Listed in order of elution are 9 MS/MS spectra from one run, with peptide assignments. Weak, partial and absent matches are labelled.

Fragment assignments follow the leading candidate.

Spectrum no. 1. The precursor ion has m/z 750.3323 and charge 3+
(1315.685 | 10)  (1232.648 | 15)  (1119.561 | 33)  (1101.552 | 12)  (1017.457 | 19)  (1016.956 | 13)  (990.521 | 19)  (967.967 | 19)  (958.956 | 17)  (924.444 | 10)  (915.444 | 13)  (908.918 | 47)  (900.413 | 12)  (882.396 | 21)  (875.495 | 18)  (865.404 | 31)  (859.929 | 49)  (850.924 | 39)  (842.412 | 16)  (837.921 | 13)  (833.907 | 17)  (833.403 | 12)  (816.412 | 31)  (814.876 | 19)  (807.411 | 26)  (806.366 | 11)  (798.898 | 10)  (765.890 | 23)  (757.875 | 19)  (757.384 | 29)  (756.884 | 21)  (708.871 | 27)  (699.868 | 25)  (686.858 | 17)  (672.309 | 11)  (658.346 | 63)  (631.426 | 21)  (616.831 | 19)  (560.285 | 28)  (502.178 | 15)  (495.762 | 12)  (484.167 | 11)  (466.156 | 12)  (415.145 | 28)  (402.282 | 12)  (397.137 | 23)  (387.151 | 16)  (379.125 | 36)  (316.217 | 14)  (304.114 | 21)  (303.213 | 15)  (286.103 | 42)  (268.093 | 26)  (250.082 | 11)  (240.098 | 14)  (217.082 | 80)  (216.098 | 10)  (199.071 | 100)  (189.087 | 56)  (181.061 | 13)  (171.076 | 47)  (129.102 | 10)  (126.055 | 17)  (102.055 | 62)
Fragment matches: 303.213 (y2); 402.282 (y3); 631.426 (y5); 316.217 (y5++); 875.495 (y7); 990.521 (y8); 495.762 (y8++); 1119.561 (y9); 560.285 (y9++); 1232.648 (y10); 616.831 (y10++); 814.876 (y13++); 865.404 (y14++); 908.918 (y15++); 1016.956 (y17++); 217.082 (b2); 304.114 (b3); 129.102 (y1-H2O); 1101.552 (y9-H2O); 1315.685 (y11-H3PO4); 658.346 (y11-H3PO4++); 708.871 (y12-H3PO4++); 765.890 (y13-H3PO4++); 806.366 (y13-NH3++); 816.412 (y14-H3PO4++); 859.929 (y15-H3PO4++); 900.413 (y15-NH3++); 924.444 (y16-H3PO4++); 967.967 (y17-H3PO4++); 199.071 (b2-H2O); 286.103 (b3-H2O); 415.145 (b4-H2O); 502.178 (b5-H2O); 102.055 (a1); 189.087 (a2); 216.098 (int TN); 1017.457 (y17++ iso1)
Potential peptides: {"ESSESTNTT[Phospho]IEDEDTKVRK": "high, 95%"}
Theoretical neutral mass: 2247.9744 Da | Protein: Calcium/calmodulin-dependent protein kinase type II subunit alpha (CAMK2A, Q9UQM7) | Protein's organism: Homo sapiens | Order taken from the database: E1-S2, N7-T9, E13-D14, T15-K16, R18-K19

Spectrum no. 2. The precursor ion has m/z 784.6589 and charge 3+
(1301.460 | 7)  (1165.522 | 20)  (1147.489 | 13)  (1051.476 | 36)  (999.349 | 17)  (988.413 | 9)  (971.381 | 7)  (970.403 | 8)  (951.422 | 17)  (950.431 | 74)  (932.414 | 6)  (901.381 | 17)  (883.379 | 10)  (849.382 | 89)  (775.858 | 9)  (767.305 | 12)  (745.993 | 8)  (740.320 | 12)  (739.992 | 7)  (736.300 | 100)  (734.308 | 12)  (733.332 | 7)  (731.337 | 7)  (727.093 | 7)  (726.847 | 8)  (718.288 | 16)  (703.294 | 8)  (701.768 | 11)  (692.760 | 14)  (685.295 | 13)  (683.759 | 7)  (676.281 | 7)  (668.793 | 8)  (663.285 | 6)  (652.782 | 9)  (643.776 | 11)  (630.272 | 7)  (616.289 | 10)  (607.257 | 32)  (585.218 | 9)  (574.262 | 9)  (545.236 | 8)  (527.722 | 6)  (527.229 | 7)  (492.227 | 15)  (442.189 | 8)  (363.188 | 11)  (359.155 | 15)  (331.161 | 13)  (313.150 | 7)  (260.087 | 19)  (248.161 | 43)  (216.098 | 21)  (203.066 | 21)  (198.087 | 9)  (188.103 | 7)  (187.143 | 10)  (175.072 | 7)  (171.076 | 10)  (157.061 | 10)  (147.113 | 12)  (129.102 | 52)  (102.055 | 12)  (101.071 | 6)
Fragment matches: 147.113 (y1); 248.161 (y2); 363.188 (y3); 492.227 (y4); 607.257 (y5); 736.300 (y6); 849.382 (y7); 950.431 (y8); 1051.476 (y9); 1165.522 (y10); 203.066 (b2); 260.087 (b3); 359.155 (b4); 616.289 (b6); 701.768 (b13++); 129.102 (y1-H2O); 718.288 (y6-H2O); 932.414 (y8-H2O); 574.262 (y10-H2O++); 668.793 (y12-NH3++); 901.381 (b9-H3PO4); 988.413 (b10-H3PO4); 545.236 (b11-H3PO4++); 585.218 (b11-H2O++); 652.782 (b13-H3PO4++); 692.760 (b13-H2O++); 175.072 (a2); 331.161 (a4); 188.103 (int TN-CO); 198.087 (int TN-H2O); 216.098 (int TN); 102.055 (immonium E)
Potential peptides: {"SDGVKES[Phospho]SESTNTTIEDEDTK": "moderate, 65%", "SDGVKESS[Phospho]ESTNTTIEDEDTK": "very low, 30%"}
Same sequence; the site is what is uncertain.
Protein: Calcium/calmodulin-dependent protein kinase type II subunit alpha (CAMK2A, Q9UQM7) | Protein's organism: Homo sapiens

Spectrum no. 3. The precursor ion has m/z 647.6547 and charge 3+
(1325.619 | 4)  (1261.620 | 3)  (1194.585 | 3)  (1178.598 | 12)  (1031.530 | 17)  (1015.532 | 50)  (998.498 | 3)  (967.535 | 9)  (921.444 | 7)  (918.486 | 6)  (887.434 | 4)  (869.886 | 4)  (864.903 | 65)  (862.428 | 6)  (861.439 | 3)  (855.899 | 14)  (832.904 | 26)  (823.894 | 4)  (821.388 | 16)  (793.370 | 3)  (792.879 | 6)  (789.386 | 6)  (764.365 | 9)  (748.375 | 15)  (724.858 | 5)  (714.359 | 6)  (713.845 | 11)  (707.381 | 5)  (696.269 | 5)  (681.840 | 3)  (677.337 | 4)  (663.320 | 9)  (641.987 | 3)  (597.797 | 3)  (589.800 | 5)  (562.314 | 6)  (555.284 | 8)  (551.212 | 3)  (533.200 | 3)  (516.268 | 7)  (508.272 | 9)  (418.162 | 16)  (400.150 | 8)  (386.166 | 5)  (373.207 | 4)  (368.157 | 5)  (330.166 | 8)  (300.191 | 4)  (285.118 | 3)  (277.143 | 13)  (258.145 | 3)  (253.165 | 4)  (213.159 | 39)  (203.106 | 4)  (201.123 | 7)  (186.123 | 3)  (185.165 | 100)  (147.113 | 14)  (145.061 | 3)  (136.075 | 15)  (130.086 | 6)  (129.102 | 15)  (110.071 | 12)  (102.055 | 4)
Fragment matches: 147.113 (y1); 562.314 (y4); 677.337 (y5); 748.375 (y6); 918.486 (y8); 1015.532 (y9); 508.272 (y9++); 1178.598 (y10); 589.800 (y10++); 1325.619 (y11); 663.320 (y11++); 713.845 (y12++); 764.365 (y13++); 792.879 (y14++); 821.388 (y15++); 864.903 (y16++); 921.444 (y17++); 213.159 (b2); 300.191 (b3); 129.102 (y1-H2O); 130.086 (y1-NH3); 258.145 (y2-NH3); 330.166 (y5-H2O++); 998.498 (y9-NH3); 681.840 (y12-CH4SO++); 789.386 (y15-CH4SO++); 832.904 (y16-CH4SO++); 855.899 (y16-H2O++); 862.428 (b9-CH4SO); 185.165 (a2); 641.987 (p-NH3+++); 145.061 (int SG); 201.123 (int LS); 136.075 (immonium Y)
Potential peptides: {"VLSGGTTM[Oxidation]YPGIADRMQK": "high, 95%"}
Theoretical neutral mass: 1939.9496 Da | Order taken from the database: G11-I12, R15-Q17

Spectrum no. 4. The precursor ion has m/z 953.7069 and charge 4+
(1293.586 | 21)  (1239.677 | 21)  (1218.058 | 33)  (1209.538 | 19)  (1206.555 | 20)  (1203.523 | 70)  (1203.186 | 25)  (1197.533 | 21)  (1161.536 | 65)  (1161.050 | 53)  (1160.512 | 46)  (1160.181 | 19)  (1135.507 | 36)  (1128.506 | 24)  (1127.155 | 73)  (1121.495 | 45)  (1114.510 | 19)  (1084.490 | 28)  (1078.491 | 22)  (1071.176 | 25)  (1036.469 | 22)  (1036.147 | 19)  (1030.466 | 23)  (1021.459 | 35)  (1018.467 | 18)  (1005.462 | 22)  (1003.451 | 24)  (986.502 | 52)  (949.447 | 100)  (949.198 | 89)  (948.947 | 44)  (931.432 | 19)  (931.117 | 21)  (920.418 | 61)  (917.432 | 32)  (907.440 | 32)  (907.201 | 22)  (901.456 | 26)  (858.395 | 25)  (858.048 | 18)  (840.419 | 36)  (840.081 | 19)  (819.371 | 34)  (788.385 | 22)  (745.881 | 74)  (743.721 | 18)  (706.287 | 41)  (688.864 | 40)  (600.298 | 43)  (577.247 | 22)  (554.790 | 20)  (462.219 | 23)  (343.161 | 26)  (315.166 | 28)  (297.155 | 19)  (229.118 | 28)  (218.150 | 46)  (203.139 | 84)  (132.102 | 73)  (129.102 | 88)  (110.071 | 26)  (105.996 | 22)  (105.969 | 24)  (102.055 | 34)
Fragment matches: 218.150 (y2); 462.219 (y4); 577.247 (y5); 706.287 (y6); 819.371 (y7); 920.418 (y8); 1021.459 (y9); 1135.507 (y10); 1206.555 (y11); 1293.586 (y12); 1005.462 (y19++); 1218.058 (y23++); 858.048 (y24+++); 1071.176 (y30+++); 343.161 (b4); 600.298 (b6); 688.864 (b13++); 745.881 (b14++); 901.456 (b17++); 986.502 (b19++); 743.721 (b21+++); 840.081 (b24+++); 129.102 (y1-H2O); 315.166 (y3-H2O); 1003.451 (y9-H2O); 1209.538 (y23-NH3++); 554.790 (b11-H2O++); 948.947 (p-H2O++++); 949.198 (p-NH3++++); 102.055 (immonium E); 110.071 (immonium H); 840.419 (b24+++ iso1); 949.447 (p-NH3++++ iso1)
Potential peptides: {"ADGVKEPQTTVIHNPVDGIKESSDSANTTIEDEDAK at M+1": "very high, 99%"}
Theoretical neutral mass: 3809.8079 Da | Protein: Isoform 6 of Calcium/calmodulin-dependent protein kinase type II subunit beta (CAMK2B, Q13554-6) | Protein's organism: Homo sapiens | Order taken from the database: A1-V4, K5-E6, P7-I12, P15-D17, G18-I19, K20-E21, S22-D24, E33-D34, A35-K36

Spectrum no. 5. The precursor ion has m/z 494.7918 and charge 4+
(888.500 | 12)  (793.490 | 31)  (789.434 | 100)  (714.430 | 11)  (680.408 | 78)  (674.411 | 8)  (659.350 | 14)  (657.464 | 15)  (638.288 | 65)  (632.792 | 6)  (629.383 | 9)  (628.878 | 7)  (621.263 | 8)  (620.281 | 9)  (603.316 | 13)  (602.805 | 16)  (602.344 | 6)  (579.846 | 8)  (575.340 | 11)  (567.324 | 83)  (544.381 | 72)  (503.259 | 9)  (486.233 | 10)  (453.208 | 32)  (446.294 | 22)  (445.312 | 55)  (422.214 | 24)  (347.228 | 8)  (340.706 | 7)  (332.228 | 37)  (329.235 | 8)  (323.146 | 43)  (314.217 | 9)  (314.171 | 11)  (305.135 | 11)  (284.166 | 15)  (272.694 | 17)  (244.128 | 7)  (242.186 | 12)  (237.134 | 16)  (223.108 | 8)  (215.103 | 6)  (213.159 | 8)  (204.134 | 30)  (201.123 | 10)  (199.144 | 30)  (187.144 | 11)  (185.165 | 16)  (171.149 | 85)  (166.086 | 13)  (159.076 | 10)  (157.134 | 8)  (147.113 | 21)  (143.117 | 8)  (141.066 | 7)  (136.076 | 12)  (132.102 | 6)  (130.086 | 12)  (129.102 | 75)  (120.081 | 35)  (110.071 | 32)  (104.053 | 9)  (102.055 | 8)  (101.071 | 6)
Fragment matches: 147.113 (y1); 204.134 (y2); 332.228 (y3); 445.312 (y4); 544.381 (y5); 272.694 (y5++); 657.464 (y6); 329.235 (y6++); 446.294 (y12+++); 323.146 (b3); 422.214 (b4); 638.288 (b6); 602.805 (b11++); 659.350 (b12++); 129.102 (y1-H2O); 130.086 (y1-NH3); 314.217 (y3-H2O); 305.135 (b3-H2O); 620.281 (b6-H2O); 621.263 (b6-NH3); 314.171 (int VVD); 453.208 (int HVTD); 567.324 (int PRVVD); 680.408 (int PRVVDL); 110.071 (immonium H)
Potential peptides: {"NAHVTDPRVVDLLVIKGK at M+2": "very high, 99%"}
Theoretical neutral mass: 1973.1422 Da | Protein: NADH dehydrogenase [ubiquinone] 1 alpha subcomplex subunit 6 (NDUFA6, P56556) | Protein's organism: Homo sapiens | Order taken from the database: N1-H3, T5-D6, P7-D11

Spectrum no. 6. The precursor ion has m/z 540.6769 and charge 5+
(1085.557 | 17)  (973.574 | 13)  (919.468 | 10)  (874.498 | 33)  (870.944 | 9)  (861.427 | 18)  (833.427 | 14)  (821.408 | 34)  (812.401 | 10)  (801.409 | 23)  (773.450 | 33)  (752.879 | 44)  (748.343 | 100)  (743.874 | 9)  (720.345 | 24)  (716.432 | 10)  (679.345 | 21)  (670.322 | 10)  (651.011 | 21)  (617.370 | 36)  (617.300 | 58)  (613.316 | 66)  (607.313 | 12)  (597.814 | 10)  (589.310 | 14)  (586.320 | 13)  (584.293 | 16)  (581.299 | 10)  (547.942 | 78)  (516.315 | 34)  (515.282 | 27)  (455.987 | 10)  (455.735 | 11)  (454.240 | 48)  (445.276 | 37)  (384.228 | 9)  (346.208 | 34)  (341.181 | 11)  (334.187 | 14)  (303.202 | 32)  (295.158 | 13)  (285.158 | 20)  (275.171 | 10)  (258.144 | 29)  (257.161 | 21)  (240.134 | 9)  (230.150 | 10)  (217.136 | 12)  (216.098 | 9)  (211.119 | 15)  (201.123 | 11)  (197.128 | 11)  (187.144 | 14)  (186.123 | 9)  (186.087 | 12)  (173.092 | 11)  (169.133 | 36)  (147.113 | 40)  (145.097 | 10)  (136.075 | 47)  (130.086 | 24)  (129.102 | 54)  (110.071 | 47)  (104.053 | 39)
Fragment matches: 147.113 (y1); 303.202 (y3); 515.282 (y5); 258.144 (y5++); 679.345 (y12++); 821.408 (y14++); 547.942 (y14+++); 870.944 (y15++); 919.468 (y16++); 613.316 (y16+++); 651.011 (y17+++); 454.240 (b4); 617.300 (b5); 748.343 (b6); 861.427 (b7); 752.879 (b12++); 129.102 (y1-H2O); 130.086 (y1-NH3); 812.401 (y14-H2O++); 211.119 (b2-NH3); 743.874 (b12-H2O++); 589.310 (a5); 720.345 (a6); 833.427 (a7); 169.133 (int PV-CO); 197.128 (int PV); 334.187 (int PVH); 104.053 (immonium M); 110.071 (immonium H); 136.075 (immonium Y)
Potential peptides: {"ARPEYMLPVHFYGRVEHTPDGVK at M+1": "very high, 99%"}
Theoretical neutral mass: 2697.3486 Da | Protein: Glycogen phosphorylase, brain form (PYGB, P11216) | Protein's organism: Homo sapiens | Order taken from the database: A1-E4, H10-F11, G13-T18, P19-D20, G21-V22

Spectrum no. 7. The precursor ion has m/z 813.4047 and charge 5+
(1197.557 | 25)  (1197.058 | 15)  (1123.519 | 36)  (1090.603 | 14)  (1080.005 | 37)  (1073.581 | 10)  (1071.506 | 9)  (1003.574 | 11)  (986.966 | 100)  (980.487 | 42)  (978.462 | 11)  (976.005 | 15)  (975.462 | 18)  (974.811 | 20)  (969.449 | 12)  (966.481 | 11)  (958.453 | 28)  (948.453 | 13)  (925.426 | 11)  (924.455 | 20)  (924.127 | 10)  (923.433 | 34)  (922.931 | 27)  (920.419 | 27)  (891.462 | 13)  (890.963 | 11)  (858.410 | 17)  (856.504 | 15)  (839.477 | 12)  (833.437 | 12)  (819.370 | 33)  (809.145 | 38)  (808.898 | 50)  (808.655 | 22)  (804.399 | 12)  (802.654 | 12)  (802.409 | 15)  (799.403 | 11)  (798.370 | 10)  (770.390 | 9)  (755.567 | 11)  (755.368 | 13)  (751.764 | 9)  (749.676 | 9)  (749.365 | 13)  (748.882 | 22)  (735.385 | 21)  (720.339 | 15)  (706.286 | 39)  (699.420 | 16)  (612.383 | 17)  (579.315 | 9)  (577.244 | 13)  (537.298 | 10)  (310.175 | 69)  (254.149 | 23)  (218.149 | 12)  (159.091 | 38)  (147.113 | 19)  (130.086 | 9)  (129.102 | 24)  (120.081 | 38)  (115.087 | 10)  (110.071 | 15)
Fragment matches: 147.113 (y1); 218.149 (y2); 577.244 (y5); 706.286 (y6); 819.370 (y7); 920.419 (y8); 537.298 (b6); 129.102 (y1-H2O); 130.086 (y1-NH3); 254.149 (b3-H2O); 110.071 (immonium H)
Potential peptides: {"GTLPPAALEPQTTVIHNPVDGIKESSDSANTTIEDEDAK at M+2": "low, 55%"}

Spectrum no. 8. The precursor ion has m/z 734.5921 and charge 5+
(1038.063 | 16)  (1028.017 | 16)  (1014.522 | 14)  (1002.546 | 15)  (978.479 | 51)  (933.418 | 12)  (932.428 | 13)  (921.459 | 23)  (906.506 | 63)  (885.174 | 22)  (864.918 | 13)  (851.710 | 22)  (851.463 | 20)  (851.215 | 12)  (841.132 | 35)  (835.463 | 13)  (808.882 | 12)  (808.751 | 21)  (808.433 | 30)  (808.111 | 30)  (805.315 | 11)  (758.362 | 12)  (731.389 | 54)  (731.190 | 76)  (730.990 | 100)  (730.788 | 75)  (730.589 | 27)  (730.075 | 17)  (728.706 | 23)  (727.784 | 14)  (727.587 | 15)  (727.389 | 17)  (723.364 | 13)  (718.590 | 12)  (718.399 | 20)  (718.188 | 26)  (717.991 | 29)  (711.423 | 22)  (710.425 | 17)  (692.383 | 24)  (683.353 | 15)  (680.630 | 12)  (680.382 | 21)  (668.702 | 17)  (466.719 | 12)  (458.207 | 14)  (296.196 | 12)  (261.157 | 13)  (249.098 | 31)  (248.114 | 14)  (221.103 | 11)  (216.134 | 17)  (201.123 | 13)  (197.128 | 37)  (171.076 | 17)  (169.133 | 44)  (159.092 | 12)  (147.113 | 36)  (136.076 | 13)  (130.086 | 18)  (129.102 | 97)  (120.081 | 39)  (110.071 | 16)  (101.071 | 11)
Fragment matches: 147.113 (y1); 261.157 (y3); 1002.546 (y21++); 668.702 (y21+++); 1038.063 (y22++); 692.383 (y22+++); 730.075 (y23+++); 808.111 (y25+++); 841.132 (y26+++); 906.506 (y28+++); 129.102 (y1-H2O); 130.086 (y1-NH3); 248.114 (b2-H2O); 249.098 (b2-NH3); 805.315 (b8-NH3); 932.428 (b9-H2O); 933.418 (b9-NH3); 466.719 (b9-H2O++); 101.071 (a1); 730.589 (p-H2O^5); 730.788 (p-NH3^5); 296.196 (int PVV); 110.071 (immonium H); 120.081 (immonium F); 730.990 (p-NH3^5 iso1); 731.190 (p-NH3^5 iso2); 731.389 (p-NH3^5 iso3)
Potential peptides: {"QHNSGPNSKPVVSFIAGLTAPP[Oxidation]GRRMGHAGAIIAGGK at M+2": "low, 45%", "QHNSGPNSKPVVSFIAGLTAPPGRRM[Oxidation]GHAGAIIAGGK at M+2": "very low, 5%"}
Same sequence; the site is what is uncertain.

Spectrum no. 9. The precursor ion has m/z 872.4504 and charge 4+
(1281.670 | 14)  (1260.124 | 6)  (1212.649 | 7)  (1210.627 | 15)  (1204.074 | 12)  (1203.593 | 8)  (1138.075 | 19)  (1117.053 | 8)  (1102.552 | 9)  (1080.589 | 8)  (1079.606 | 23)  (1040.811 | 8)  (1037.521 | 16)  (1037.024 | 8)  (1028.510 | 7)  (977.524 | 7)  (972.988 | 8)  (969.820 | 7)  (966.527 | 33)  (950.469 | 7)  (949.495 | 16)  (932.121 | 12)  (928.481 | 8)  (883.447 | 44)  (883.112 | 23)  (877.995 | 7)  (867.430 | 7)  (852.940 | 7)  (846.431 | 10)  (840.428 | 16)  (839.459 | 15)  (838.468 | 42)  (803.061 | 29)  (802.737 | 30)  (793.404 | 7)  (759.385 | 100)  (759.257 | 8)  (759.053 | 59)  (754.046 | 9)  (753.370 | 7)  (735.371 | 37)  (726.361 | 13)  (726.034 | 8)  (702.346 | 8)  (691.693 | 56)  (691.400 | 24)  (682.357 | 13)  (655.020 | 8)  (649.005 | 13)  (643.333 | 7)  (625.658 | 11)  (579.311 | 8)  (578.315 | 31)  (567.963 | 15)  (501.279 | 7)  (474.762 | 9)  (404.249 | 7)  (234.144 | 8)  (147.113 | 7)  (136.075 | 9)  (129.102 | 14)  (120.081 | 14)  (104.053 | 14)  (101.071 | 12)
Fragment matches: 147.113 (y1); 234.144 (y2); 404.249 (y4); 578.315 (y6); 691.400 (y7); 838.468 (y8); 966.527 (y9); 1079.606 (y10); 1210.627 (y11); 1281.670 (y12); 501.279 (b8++); 567.963 (b14+++); 649.005 (b17+++); 1037.024 (b18++); 691.693 (b18+++); 1102.552 (b19++); 735.371 (b19+++); 1138.075 (b20++); 759.053 (b20+++); 1203.593 (b21++); 802.737 (b21+++); 1260.124 (b22++); 840.428 (b22+++); 883.112 (b23+++); 932.121 (b24+++); 969.820 (b25+++); 129.102 (y1-H2O); 949.495 (y9-NH3); 474.762 (y9-H2O++); 883.447 (y17-H2O++); 928.481 (b16-H2O++); 1028.510 (b18-NH3++); 101.071 (immonium Q); 104.053 (immonium M); 120.081 (immonium F); 136.075 (immonium Y); 759.385 (b20+++ iso1); 1037.521 (b18++ iso1)
Potential peptides: {"SYLRLRPDRVAMQDATAQMAMLQFISSGLSK at M+2": "high, 90%"}
Theoretical neutral mass: 3483.7789 Da | Protein: Aconitate hydratase, mitochondrial (ACO2, Q99798) | Protein's organism: Homo sapiens | Order taken from the database: S1-D8, R9-D14, A15-A17, G28-L29

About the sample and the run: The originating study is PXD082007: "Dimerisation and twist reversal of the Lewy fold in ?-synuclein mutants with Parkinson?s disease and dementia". Material from Homo sapiens was analysed. Sarkosyl-insoluble pellets dissolved in hexafluoroisopropanol, dried, reduced/alkylated in urea, digested with Lys-C then trypsin, desalted on C18/Poros R3 stage tips; label-free LC-MS/MS on Q Exactive Plus Orbitrap. Peptides were generated by digestion with trypsin. Peptides were fragmented with HCD.